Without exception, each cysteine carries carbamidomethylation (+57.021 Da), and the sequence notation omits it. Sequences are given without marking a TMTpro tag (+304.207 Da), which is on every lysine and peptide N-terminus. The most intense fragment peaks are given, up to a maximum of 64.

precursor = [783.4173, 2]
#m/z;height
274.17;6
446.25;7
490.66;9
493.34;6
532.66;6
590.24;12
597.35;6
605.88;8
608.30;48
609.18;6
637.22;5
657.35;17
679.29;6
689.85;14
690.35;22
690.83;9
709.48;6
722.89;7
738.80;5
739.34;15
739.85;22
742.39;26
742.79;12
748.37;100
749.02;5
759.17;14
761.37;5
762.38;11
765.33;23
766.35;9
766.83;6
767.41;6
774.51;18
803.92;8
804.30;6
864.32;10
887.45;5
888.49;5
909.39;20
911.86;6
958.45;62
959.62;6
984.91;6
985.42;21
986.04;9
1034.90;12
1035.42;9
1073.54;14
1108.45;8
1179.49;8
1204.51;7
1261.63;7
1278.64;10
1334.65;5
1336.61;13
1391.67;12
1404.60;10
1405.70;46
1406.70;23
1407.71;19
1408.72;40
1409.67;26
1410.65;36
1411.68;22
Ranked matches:
1. GMDATEAQAVLR | 0.99
Molecular formula: C59[13C]7H113N17[15N]2O22S; Calculated mass: 1564.8204 Da; Bond coverage: 9 of 11; Precursor neutral mass: 1564.820 Da; Stretches of unproven order: T5-E6, A7-Q8
Ions assigned: 958.45 y9, 608.30 b3, 909.39 b6, 774.51 precursor-H2O^2, 657.35 y6, 1073.54 y10, 590.24 b3-H2O, 1391.67 b11, 762.38 b5-H2O, 1278.64 b10, 1108.45 b8, 1179.49 b9, 1204.51 y11, 1261.63 b10-NH3, 609.18 b3+i, 959.62 y9+i, 679.29 b4, 493.34 b2, 887.45 y8

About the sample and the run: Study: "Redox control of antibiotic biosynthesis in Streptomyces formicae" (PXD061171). This one is from Streptomyces formicae. Sample details: material: whole-cell biomass; medium: SFM agar; time: 5 days growth. The digestion used trypsin. The fragmentation method was CID, and the measurements were made on Orbitrap Eclipse. Fragments were measured at unit resolution, so match them within 0.5 m/z.